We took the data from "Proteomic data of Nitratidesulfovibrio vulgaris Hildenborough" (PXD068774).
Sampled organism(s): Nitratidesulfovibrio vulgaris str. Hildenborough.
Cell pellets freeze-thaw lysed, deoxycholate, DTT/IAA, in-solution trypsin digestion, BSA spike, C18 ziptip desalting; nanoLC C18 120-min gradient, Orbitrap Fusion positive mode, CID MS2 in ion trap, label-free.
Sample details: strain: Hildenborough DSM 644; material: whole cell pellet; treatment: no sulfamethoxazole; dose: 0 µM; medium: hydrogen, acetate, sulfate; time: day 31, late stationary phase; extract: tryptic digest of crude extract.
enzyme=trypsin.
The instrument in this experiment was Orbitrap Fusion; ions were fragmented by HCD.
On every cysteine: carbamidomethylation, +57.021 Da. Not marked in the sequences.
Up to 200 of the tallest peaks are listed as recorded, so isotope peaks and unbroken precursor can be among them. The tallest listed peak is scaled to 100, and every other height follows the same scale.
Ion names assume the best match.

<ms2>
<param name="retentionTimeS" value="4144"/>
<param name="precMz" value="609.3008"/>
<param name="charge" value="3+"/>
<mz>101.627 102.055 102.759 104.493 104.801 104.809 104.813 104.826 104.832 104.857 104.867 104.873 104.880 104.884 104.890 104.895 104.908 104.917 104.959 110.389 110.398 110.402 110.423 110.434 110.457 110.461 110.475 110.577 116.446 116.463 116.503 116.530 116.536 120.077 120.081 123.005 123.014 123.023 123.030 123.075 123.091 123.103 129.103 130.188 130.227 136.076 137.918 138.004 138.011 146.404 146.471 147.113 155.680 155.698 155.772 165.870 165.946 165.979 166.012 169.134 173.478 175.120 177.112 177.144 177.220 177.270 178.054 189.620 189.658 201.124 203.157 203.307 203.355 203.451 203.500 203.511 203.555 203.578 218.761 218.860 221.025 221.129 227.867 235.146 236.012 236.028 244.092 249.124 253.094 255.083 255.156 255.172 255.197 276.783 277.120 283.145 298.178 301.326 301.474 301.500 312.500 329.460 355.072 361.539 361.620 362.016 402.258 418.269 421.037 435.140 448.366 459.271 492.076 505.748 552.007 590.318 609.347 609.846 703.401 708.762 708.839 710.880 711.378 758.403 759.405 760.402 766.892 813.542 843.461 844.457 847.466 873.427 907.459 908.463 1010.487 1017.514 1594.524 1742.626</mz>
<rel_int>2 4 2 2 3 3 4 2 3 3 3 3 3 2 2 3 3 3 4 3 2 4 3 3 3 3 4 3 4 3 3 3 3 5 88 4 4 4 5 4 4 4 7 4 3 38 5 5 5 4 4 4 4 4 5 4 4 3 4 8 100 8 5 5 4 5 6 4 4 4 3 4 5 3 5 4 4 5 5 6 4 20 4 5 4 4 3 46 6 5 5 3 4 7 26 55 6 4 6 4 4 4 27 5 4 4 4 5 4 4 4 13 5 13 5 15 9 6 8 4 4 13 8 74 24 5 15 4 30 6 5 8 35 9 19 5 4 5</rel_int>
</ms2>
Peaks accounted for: 102.055 -> E immonium | 120.081 -> F immonium | 175.120 -> y1 | 249.124 -> a2 | 277.120 -> b2 | 298.178 -> int(PVT) | 505.748 -> y8^2+ | 710.880 -> y12^2+ | 711.378 -> y12^2+ 13C | 758.403 -> y6 | 759.405 -> y6 13C | 760.402 -> y6 13C2 | 766.892 -> y13-NH3^2+ | 873.427 -> y7 | 1010.487 -> y8
Putative peptide: FEEPVTIHDPCNIVR
Estimated confidence: 90%
Alternative assignments: none
PTMs: only the fixed ones
Molecular formula: C80H124N22O25S
Monoisotopic mass: 1824.8829 Da
Precursor error: -1.3 ppm
Backbone bonds with an ion: 6 of 14
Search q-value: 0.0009
From protein: Ferredoxin, 4Fe-4S, putative (DVU_0264, Q72FF0)
Residues: 316-330
Organism: Nitratidesulfovibrio vulgaris
Measured neutral mass: 1824.881 Da
Stretches of unproven order: F1-E2, P4-I7, P10-V14